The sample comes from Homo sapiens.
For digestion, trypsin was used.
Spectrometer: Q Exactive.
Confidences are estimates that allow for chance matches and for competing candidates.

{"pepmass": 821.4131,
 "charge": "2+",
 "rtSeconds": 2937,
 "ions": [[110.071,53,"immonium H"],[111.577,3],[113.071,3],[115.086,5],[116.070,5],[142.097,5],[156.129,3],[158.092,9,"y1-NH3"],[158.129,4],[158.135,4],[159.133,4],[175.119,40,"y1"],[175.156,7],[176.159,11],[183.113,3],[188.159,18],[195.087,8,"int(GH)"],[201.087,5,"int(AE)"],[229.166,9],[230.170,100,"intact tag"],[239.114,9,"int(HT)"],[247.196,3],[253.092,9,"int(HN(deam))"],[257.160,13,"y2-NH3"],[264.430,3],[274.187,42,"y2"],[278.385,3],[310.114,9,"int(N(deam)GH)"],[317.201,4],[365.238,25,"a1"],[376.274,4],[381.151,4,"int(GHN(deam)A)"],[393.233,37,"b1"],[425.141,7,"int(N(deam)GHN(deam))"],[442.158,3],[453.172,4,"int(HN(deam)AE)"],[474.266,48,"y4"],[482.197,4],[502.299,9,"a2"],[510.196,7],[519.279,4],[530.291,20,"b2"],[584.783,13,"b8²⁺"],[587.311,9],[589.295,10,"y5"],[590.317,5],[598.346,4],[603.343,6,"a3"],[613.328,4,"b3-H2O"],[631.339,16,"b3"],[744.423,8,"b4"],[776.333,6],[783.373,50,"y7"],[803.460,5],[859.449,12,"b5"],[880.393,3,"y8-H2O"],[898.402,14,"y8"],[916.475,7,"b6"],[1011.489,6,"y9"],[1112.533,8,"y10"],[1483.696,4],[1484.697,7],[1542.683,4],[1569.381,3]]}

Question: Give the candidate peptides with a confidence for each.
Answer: (tmt)-YHTIN(deam)GHN(deam)AEVR
Confidence: very high

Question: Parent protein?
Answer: Heterogeneous nuclear ribonucleoproteins A2/B1 (HNRNPA2B1, P22626), residues 174 to 185.

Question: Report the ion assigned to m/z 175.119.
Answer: That peak, m/z 175.119, is y1: the last residue (R), charge 1+.